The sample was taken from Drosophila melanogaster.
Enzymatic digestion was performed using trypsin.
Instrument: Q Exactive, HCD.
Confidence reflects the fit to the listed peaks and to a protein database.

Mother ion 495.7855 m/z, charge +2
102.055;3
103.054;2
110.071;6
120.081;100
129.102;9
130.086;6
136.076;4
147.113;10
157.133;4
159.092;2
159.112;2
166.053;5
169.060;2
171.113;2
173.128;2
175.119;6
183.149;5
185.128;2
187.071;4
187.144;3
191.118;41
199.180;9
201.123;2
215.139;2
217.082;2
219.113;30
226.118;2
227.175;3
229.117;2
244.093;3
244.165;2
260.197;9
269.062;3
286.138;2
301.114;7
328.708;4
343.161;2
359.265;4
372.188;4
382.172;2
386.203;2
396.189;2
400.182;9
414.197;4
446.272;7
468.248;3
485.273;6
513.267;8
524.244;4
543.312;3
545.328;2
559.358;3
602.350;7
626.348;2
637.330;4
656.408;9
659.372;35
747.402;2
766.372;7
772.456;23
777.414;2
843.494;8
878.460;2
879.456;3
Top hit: FALGGGEVIK
Confidence: 0.99
Modified residues: none
Elemental formula: C46H75N11O13
Calculated monoisotopic mass: 989.5546 Da
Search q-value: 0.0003
Measured neutral mass: 989.556 Da
Residues the ladder does not order: G6-E7
Annotated peaks: 102.055 Imm-E | 120.081 Imm-F | 129.102 y1-H2O | 130.086 y1-NH3 | 147.113 y1 | 157.133 internal AL-CO | 169.060 internal GE-H2O | 171.113 internal LG | 185.128 internal AL | 187.071 internal GE | 191.118 a2 | 201.123 internal EV-CO | 219.113 b2 | 229.117 internal EV | 244.093 internal GGE | 260.197 y2 | 286.138 internal GEV | 301.114 internal GGGE | 343.161 internal GGEV | 359.265 y3 | 545.328 y5 | 602.350 y6 | 659.372 y7 | 772.456 y8 | 843.494 y9